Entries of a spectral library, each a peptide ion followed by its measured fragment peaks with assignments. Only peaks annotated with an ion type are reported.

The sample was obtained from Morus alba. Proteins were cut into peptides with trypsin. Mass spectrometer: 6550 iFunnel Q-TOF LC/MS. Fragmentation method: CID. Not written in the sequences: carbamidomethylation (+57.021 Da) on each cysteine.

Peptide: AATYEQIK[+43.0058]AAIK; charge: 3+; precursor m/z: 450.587
74.059 284 immonium T
86.096 999 immonium L/I
101.069 246 immonium Q
115.085 886 a2
136.075 222 immonium Y
143.080 315 b2
147.111 568 y1
237.124 204 internal TY-28
265.119 321 internal TY
399.250 257 y7-17(2+)
402.269 541 y4
421.172 242 internal YEQ
465.732 159 b8-18(2+)
556.342 245 y5-17
573.369 389 y5
664.294 163 b6
686.457 295 y6
814.514 209 y7
Conf.: 90%

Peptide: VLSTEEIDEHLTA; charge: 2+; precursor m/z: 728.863
72.078 126 immonium V
86.095 904 immonium L/I
185.164 999 a2
213.160 804 b2
300.186 212 b3
399.700 176 y7(2+)
423.235 108 y4-18
441.248 123 y4
570.284 109 y5
613.785 103 y11-18(2+)
659.319 109 b6
675.341 158 b12-18(2+)
684.333 148 b12(2+)
684.839 151 b12(2+) iso1
685.315 149 y6
719.849 497 precursor-18(2+)
798.407 186 y7
927.444 126 y8
1157.535 113 y10
1244.562 447 y11
Conf.: 99%